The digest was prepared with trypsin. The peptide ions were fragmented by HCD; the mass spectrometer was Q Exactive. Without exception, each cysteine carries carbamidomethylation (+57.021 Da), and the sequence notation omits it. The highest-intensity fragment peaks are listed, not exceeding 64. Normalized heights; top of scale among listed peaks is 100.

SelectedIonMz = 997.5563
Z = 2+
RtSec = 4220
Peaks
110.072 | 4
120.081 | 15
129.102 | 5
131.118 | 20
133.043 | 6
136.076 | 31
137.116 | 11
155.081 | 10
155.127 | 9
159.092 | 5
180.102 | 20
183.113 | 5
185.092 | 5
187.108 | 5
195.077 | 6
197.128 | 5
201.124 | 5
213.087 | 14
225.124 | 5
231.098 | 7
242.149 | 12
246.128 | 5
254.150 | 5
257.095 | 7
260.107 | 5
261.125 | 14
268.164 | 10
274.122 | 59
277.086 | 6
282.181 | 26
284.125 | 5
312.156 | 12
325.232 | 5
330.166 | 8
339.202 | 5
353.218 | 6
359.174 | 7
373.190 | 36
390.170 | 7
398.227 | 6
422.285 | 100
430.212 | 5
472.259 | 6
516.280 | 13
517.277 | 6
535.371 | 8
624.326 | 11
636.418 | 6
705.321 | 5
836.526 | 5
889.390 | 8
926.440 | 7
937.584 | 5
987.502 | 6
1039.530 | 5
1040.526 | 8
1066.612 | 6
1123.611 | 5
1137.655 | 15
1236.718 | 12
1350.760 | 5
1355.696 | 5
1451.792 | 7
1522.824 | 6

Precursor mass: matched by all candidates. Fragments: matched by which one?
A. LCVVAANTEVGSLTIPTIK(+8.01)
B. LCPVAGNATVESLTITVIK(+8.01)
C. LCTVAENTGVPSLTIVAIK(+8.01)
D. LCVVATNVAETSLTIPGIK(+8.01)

Which one? D, LCVVATNVAETSLTIPGIK(+8.01). b and y ions matched to peaks: 6 for A, 2 for B, 2 for C and 15 for D.

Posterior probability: 0.99
Fragment ions:
- C(cam) immonium, 133.043
- y1-H2O, 137.116
- int PG, 155.081
- y1, 155.127
- int SL-H2O, 183.113
- int SL, 201.124
- int ET-H2O, 213.087
- int ET, 231.098
- a2, 246.128
- int CV, 260.107
- int IPG, 268.164
- b2, 274.122
- y3, 325.232
- int CVV, 359.174
- b3, 373.190
- y4, 422.285
- int CVVA, 430.212
- b4, 472.259
- y5, 535.371
- y6, 636.418
- y8, 836.526
- y9, 937.584
- b10-H2O, 1039.530
- b10-NH3, 1040.526
- y10, 1066.612
- y11, 1137.655
- y12, 1236.718
- y13, 1350.760
- y14, 1451.792